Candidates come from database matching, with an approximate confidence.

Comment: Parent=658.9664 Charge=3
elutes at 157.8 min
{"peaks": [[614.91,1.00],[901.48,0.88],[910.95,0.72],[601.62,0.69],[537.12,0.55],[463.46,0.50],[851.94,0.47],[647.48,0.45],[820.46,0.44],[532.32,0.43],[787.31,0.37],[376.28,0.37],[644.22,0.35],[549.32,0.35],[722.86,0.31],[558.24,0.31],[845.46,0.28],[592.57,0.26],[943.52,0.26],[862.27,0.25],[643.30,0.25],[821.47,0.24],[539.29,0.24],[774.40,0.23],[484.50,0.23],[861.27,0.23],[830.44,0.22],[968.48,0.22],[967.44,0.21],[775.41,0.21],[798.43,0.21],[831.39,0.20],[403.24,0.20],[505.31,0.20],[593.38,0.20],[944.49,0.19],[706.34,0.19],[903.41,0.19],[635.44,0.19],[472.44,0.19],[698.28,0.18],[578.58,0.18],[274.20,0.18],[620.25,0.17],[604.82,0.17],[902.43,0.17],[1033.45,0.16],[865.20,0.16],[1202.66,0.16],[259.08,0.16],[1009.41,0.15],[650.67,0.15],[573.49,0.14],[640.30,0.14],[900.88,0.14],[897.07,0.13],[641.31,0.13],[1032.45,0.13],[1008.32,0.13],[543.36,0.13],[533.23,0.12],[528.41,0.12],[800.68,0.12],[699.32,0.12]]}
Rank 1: [TMT6plex]-SEFLNFFYNHC[Carbamidomethyl]MH (65%); alternatively none of these (35%)
Identified fragments: 698.28 = y5; 861.27 = y6; 1008.32 = y7; 578.58 = y8^2; 635.44 = y9^2; 706.34 = b4; 820.46 = b5; 967.44 = b6; 484.50 = b6^2; 558.24 = b7^2; 901.48 = b12-H2O^2; 821.47 = b5 13C

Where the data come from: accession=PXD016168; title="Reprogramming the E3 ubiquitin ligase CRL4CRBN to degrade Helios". The sample was obtained from Homo sapiens. Experimental condition: run type: fraction series; strain: Jurkat; material: cells; health: T-cell acute lymphoblastic leukemia cell line; time: 4 hours; tmt channels: vehicle (DMSO) x3, ALV1 1 µM, ALV2 1 µM; fraction: 3. Peptides were produced with trypsin as the protease. The instrument was Orbitrap Fusion Lumos, and the fragmentation method was CID. Fragment tolerance: 0.5 m/z.